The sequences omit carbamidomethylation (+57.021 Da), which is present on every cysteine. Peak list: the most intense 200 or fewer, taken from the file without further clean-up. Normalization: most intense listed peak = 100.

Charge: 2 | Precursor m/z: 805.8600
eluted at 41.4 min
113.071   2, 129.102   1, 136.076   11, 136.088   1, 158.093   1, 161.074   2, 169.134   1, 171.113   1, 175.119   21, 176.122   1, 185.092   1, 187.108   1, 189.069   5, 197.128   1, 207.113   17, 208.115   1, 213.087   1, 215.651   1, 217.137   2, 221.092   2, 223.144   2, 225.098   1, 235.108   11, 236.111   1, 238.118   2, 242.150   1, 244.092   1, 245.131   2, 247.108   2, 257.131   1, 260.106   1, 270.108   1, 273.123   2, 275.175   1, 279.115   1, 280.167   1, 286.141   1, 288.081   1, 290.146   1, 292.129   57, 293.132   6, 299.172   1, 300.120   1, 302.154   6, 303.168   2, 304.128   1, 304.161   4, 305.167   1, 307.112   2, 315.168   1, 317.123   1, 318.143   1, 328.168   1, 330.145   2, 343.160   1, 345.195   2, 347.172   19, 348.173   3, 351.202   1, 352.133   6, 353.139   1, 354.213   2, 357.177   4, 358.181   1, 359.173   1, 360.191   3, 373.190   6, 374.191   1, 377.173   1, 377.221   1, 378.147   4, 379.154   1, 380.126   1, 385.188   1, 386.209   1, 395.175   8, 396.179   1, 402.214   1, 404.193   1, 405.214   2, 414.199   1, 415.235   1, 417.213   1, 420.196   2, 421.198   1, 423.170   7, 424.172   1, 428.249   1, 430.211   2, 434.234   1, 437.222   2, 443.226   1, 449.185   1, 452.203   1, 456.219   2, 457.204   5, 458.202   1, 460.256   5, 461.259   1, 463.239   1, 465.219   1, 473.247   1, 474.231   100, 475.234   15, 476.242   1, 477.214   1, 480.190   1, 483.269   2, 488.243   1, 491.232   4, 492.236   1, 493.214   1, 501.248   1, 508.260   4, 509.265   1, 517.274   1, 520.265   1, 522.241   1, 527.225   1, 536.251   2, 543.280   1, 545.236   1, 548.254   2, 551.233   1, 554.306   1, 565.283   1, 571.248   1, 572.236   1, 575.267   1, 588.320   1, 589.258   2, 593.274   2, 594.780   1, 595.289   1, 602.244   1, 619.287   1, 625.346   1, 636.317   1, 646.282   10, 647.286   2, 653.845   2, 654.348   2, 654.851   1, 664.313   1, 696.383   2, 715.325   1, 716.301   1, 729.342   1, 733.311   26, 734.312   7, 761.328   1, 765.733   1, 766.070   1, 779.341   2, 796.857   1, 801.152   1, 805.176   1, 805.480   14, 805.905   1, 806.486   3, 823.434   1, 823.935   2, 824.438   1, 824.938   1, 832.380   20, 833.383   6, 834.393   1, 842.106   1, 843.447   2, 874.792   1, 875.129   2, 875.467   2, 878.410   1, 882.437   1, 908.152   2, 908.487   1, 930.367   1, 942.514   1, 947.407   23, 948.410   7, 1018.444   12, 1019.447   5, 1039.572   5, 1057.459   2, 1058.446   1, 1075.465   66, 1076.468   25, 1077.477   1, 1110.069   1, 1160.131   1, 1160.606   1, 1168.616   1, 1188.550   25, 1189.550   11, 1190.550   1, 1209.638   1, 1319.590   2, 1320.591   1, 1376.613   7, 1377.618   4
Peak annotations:
175.119  y1
290.146  y2
474.231  y4
589.258  y5
646.282  y6
733.311  y7
832.380  y8
947.407  y9
1018.444  y10
1075.465  y11
1188.550  y12
594.780  y12++
1319.590  y13
1376.613  y14
235.108  b2
292.129  b3
423.170  b4
536.251  b5
593.274  b6
664.313  b7
779.341  b8
878.410  b9
158.093  y1-NH3
456.219  y4-H2O
457.204  y4-NH3
571.248  y5-H2O
572.236  y5-NH3
1057.459  y11-H2O
1058.446  y11-NH3
575.267  b6-H2O
761.328  b8-H2O
207.113  a2
395.175  a4
508.260  a5
565.283  a6
636.317  a7
796.857  p-H2O++
161.074  GM-CO internal
171.113  LG internal
185.092  PS internal
187.108  VS internal
189.069  GM internal
213.087  DP internal
217.137  ML-CO internal
221.092  YG internal
242.150  LGA internal
244.092  GAD internal
245.131  ML internal
270.108  GDP internal
286.141  ADV internal
300.120  DPS internal
302.154  GML internal
343.160  GADV internal
352.133  YGM internal
357.177  LGAD internal
359.173  GMLG internal
373.190  MLGA internal
465.219  YGML internal
136.076  immonium Y
176.122  y1 M+1
208.115  a2 M+1
236.111  b2 M+1
293.132  b3 M+1
353.139  YGM internal M+1
358.181  LGAD internal M+1
374.191  MLGA internal M+1
396.179  a4 M+1
424.172  b4 M+1
475.234  y4 M+1
509.265  a5 M+1
647.286  y6 M+1
734.312  y7 M+1
833.383  y8 M+1
834.393  y8 M+2
948.410  y9 M+1
1019.447  y10 M+1
1076.468  y11 M+1
1077.477  y11 M+2
1189.550  y12 M+1
1190.550  y12 M+2
1320.591  y13 M+1
1377.618  y14 M+1
Sequences that fit:
* AYGMLGADVSGDPSDR [0.99]
Mods: none | Formula: C66H103N19O26S | Calculated mass: 1609.7042 Da | Explained intensity: 78% | Bonds covered: 13 of 15 | From protein: Anti-oxydant protein, AhpC/TSA family (FRAAL0302, Q0RTW8) | Residues: 107-122 | Species: Frankia alni | Precursor neutral mass: 1609.705 Da | Residues whose order the peaks leave open: A1-Y2, P13-S14

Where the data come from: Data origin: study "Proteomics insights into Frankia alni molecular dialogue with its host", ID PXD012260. The material is from Frankia alni ACN14a. Sample conditions: strain: ACN14a. Proteins were proteolysed with trypsin. Spectrometer: Q Exactive.